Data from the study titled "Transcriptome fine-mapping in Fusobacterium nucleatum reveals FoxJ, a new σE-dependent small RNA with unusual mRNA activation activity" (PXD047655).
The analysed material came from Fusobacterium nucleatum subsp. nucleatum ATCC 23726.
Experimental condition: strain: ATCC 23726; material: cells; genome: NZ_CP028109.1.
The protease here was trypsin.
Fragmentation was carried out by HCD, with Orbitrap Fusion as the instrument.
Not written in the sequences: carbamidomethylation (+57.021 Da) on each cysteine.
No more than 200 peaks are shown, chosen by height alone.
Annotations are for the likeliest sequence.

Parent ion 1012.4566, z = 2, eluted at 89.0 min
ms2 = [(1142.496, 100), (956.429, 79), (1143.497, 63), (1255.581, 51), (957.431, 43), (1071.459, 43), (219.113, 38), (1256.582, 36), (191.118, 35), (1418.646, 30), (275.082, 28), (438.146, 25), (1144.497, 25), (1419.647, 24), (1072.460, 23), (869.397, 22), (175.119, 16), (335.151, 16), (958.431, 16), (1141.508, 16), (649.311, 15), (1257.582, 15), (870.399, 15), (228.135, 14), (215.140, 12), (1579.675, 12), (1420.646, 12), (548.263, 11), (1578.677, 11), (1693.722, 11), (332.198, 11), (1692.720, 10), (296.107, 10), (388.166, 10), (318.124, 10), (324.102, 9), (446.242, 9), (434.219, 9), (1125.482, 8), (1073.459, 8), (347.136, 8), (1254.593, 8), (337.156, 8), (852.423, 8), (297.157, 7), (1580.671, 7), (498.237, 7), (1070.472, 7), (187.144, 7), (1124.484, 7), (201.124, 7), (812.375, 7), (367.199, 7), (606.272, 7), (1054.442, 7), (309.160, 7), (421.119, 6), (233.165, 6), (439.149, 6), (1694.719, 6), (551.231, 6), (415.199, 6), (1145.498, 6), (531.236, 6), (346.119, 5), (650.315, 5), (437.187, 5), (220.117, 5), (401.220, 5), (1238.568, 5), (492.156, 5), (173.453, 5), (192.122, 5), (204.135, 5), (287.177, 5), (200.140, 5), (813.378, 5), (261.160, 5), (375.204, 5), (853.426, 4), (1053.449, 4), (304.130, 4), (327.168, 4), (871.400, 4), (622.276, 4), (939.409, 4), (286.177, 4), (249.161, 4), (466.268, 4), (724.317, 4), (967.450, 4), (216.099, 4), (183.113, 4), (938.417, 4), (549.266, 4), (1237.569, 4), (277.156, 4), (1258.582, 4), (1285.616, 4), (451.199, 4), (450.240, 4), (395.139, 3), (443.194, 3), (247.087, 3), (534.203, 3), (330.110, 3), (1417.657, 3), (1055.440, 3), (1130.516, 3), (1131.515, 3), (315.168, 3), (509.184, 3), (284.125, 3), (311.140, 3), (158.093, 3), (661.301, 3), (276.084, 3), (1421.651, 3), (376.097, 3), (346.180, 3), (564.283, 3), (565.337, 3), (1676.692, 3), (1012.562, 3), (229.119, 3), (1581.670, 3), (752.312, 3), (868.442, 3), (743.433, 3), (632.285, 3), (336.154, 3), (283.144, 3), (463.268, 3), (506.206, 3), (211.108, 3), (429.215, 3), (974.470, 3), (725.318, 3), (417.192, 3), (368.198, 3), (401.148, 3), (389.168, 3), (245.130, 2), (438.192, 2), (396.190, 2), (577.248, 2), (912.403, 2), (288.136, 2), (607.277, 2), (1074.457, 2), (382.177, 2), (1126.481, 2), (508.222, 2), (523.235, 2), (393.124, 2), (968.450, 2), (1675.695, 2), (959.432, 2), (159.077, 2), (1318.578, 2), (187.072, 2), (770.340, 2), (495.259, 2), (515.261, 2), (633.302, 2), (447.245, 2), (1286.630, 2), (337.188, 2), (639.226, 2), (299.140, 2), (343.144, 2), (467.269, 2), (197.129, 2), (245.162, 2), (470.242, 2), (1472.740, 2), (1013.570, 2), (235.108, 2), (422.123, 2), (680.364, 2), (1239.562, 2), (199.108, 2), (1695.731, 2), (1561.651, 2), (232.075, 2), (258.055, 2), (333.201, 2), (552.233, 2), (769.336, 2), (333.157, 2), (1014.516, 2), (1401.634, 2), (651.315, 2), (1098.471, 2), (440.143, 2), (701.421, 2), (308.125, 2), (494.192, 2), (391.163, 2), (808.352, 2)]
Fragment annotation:
| m/z | ion |
|---|---|
| 158.093 | y1-NH3 |
| 175.119 | y1 |
| 191.118 | a2 |
| 192.122 | a2 isotope |
| 219.113 | b2 |
| 220.117 | b2 isotope |
| 297.157 | internal TNV-H2O |
| 308.125 | internal SGY |
| 315.168 | internal TNV |
| 318.124 | y2-NH3 |
| 332.198 | b3 |
| 333.201 | b3 isotope |
| 335.151 | y2 |
| 336.154 | y2 isotope |
| 375.204 | internal FIN |
| 388.166 | internal INC |
| 389.168 | internal INC isotope |
| 417.192 | y3-NH3 |
| 429.215 | b4-NH3 |
| 434.219 | y3 |
| 437.187 | internal CYI |
| 438.146 | internal NCY |
| 438.192 | internal CYI isotope |
| 439.149 | internal NCY isotope |
| 446.242 | b4 |
| 447.245 | b4 isotope |
| 508.222 | internal CYIA |
| 531.236 | y4-NH3 |
| 548.263 | y4 |
| 549.266 | y4 isotope |
| 551.231 | internal INCY |
| 552.233 | internal INCY isotope |
| 606.272 | b5 |
| 607.277 | b5 isotope |
| 632.285 | y5-NH3 |
| 649.311 | y5 |
| 650.315 | y5 isotope |
| 651.315 | y5 2nd isotope |
| 752.312 | b6-NH3 |
| 769.336 | b6 |
| 770.340 | b6 isotope |
| 812.375 | y6 |
| 813.378 | y6 isotope |
| 869.397 | y7 |
| 870.399 | y7 isotope |
| 871.400 | y7 2nd isotope |
| 938.417 | y8-H2O |
| 939.409 | y8-NH3 |
| 956.429 | y8 |
| 957.431 | y8 isotope |
| 958.431 | y8 2nd isotope |
| 959.432 | y8 3rd isotope |
| 1053.449 | y9-NH3 |
| 1070.472 | y9 |
| 1124.484 | y10-NH3 |
| 1125.482 | y10-NH3 isotope |
| 1126.481 | y10-NH3 2nd isotope |
| 1141.508 | y10 |
| 1237.569 | y11-NH3 |
| 1238.568 | y11-NH3 isotope |
| 1239.562 | y11-NH3 2nd isotope |
| 1254.593 | y11 |
| 1417.657 | y12 |
Candidate: AFINCYIANSGYTNVCR at M+1
Probability correct: 90%
Mods: only the fixed ones
Calculated mass: 2021.9088 Da
Explained intensity: 38%
Bonds covered: 15 of 16
Precursor neutral mass: 2022.899 Da (M+1 peak)